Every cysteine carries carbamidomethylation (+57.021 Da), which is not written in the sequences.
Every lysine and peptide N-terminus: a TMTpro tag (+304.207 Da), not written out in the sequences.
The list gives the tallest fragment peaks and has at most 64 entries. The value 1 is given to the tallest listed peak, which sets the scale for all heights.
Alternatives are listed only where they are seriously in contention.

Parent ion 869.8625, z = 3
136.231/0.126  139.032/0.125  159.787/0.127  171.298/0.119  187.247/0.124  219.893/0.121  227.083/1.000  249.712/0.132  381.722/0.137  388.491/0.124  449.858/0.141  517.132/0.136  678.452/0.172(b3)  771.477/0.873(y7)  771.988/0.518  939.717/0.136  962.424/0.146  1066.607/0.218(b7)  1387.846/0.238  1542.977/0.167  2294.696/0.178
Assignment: FILATTDPQKIPVTVLSR
Posterior probability: 60%
Precursor neutral mass: 2606.566 Da

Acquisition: The protease here was trypsin. Acquisition was done on Orbitrap Exploris 480. These are deconvoluted peaks, so an ion of higher charge, the precursor included, can appear at its 1+ m/z.